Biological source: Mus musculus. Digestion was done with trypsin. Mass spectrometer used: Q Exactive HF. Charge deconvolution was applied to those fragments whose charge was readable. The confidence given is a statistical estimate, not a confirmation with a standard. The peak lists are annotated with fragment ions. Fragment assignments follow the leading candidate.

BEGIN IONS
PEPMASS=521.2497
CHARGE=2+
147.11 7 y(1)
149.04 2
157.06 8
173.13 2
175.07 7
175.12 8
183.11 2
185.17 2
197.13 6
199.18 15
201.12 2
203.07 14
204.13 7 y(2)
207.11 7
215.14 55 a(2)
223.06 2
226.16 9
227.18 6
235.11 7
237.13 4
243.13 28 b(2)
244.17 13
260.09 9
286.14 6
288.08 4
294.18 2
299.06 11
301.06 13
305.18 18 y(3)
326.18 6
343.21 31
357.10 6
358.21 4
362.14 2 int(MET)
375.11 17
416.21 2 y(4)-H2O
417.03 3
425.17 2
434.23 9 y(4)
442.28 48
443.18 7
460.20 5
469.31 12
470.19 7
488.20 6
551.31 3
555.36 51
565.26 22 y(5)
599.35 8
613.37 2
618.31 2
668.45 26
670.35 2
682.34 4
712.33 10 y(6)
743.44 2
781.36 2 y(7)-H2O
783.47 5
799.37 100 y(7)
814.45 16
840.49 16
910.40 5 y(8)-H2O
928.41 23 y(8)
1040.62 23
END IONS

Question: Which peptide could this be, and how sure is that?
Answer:
  LESFMETGK [confident]

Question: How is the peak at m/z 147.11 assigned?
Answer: m/z: 147.11 | Ion: y(1) | Description: the last residue (K), charge 1+

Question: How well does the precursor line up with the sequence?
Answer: Against the calculated m/z of 521.2497, the error is 0.0 ppm.

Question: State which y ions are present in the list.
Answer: y1, y2, y3, y4, y5, y6, y7 and y8.

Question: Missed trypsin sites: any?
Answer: Zero missed sites.